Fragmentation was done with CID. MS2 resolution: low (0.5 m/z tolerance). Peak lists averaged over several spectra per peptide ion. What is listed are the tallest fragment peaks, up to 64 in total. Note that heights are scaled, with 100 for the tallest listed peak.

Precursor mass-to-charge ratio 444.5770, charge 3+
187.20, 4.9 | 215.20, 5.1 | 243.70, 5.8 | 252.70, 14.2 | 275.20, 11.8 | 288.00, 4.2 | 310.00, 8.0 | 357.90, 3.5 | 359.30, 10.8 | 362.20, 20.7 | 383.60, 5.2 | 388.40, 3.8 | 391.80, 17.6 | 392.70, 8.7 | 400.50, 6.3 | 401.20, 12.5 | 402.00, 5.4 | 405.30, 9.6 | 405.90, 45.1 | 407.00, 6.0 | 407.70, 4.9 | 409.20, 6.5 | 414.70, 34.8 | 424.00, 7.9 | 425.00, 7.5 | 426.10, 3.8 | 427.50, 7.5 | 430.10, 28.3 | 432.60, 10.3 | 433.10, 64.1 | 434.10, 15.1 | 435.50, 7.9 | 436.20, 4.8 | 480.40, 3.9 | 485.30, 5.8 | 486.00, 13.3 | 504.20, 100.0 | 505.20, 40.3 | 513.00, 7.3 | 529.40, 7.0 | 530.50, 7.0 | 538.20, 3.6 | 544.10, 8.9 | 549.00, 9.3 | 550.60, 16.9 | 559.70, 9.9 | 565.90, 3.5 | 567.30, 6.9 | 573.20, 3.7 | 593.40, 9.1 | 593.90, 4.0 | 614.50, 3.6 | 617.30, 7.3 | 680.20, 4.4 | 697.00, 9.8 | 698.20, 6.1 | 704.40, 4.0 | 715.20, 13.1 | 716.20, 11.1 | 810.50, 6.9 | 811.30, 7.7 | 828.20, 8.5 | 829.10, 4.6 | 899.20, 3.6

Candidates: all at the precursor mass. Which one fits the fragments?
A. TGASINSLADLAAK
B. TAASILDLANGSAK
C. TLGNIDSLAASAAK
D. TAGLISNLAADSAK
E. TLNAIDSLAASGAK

It is E, TLNAIDSLAASGAK.

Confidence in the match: confident, 99%
Fragment annotation: 215.20 -> b2; 252.70 -> y6 2+; 275.20 -> y3; 362.20 -> y4; 401.20 -> y9-H2O 2+; 405.90 -> b8-H2O 2+; 414.70 -> b8 2+; 433.10 -> y5; 434.10 -> y5 M+1; 486.00 -> b10 2+; 504.20 -> y6; 505.20 -> y6 M+1; 529.40 -> b11 2+; 549.00 -> b12-H2O 2+; 559.70 -> y12 2+; 593.40 -> b13 2+; 617.30 -> y7; 704.40 -> y8; 715.20 -> b7; 828.20 -> b8; 829.10 -> b8 M+1